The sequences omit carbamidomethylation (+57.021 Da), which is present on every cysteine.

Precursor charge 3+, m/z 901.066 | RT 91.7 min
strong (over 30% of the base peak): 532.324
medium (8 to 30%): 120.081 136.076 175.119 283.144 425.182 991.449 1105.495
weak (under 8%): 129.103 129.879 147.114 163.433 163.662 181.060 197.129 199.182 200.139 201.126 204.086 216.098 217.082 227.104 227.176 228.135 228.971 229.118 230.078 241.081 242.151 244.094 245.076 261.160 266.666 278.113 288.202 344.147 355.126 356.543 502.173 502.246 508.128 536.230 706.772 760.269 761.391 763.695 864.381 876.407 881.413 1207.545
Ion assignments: 175.119 y1, 288.202 y2, 532.324 y4, 266.666 y4 2+, 761.391 y6, 991.449 y8, 1105.495 y9, 425.182 b3, 881.413 b7, 864.381 b7-NH3, 283.144 a2, 199.182 int II-CO, 200.139 int NL-CO, 216.098 int TN, 217.082 int DE-CO, 227.176 int II, 228.135 int NL, 229.118 int LD, 230.078 int ND, 242.151 int IQ, 244.094 int QD, 245.076 int DE, 261.160 int FI, 278.113 int YN, 344.147 int LDD, 120.081 imm(F), 136.076 imm(Y)
Proposed peptide: FYNLDDIIQDEETNDDNDPFIR 90%
Mods: none | Molecular formula: C117H169N29O45 | Explained intensity: 80% | Cleavages seen: 8 of 21 | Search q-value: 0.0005 | Protein: Niemann-Pick type C1-related protein (NCR1, Q8I266) | Location: 452-473 | Species: Plasmodium falciparum | Precursor neutral mass: 2700.176 Da | Order not fixed by the main ion series: F1-N3, L4-I7, I8-T13, N17-D18, P19-F20

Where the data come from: The biological source of the sample is Plasmodium falciparum 3D7. The study tests how inhibiting N-myristoyltransferase with IMP-1002 during schizogony affects protein myristoylation in synchronized blood-stage Plasmodium falciparum. Parasites were metabolically labelled with the myristic acid analogue YnMyr for 11 hours (34 to 45 hours post-invasion) in the presence of IMP-1002 or DMSO. Labelled proteins were click-tagged, enriched on neutravidin and quantified label-free, with 3 biological replicates each injected 3 times. Experimental condition: strain: 3D7; material: schizont-stage parasites (saponin-lysed infected erythrocytes); treatment: vehicle (DMSO); time: 11 hours labelling, 34 to 45 hours post-invasion; medium: RPMI 1640 with Albumax II; extract: YnMyr-labelled proteins, neutravidin enriched. Proteolytic enzyme: trypsin. Instrument used: Q Exactive.